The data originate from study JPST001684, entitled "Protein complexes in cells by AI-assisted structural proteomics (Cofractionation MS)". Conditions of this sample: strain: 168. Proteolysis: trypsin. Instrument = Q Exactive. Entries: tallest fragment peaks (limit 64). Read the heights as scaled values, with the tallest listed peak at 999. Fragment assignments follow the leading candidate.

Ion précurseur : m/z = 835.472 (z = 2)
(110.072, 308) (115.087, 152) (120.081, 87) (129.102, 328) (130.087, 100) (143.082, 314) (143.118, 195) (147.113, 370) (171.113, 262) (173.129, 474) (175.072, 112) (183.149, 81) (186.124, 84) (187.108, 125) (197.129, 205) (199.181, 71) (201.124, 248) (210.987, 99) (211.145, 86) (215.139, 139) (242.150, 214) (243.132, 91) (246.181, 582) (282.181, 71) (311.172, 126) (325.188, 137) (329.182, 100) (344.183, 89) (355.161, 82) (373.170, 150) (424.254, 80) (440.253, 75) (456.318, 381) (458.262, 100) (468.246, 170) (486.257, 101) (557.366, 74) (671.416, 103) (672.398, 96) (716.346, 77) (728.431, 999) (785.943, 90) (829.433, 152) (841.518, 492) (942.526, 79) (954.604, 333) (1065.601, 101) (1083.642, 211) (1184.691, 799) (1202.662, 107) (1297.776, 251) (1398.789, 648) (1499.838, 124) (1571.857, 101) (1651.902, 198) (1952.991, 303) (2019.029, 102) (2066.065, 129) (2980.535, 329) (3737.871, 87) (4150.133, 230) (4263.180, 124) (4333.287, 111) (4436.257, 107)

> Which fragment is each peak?
mz,ion
147.113,y_1
246.181,y_2
456.318,y_4
557.366,y_5
671.416,y_6
728.431,y_7
841.518,y_8
954.604,y_9
1083.642,y_10
1184.691,y_11
1297.776,y_12
1499.838,y_14
785.943,y_15 2+
171.113,b_2
373.170,b_4
486.257,b_5
716.346,b_7
829.433,b_8
129.102,y_1-H2O
130.087,y_1-NH3
355.161,b_4-H2O
468.246,b_5-H2O
143.118,a_2
458.262,a_5
173.129,int. SI-CO
183.149,int. PI-CO
197.129,int. IT-H2O
201.124,int. SI
211.145,int. PI
215.139,int. IT
344.183,int. ITE

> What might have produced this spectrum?
VAN(deam)SITELIGNTPIVK, high

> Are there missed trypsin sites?
Missed sites: 0.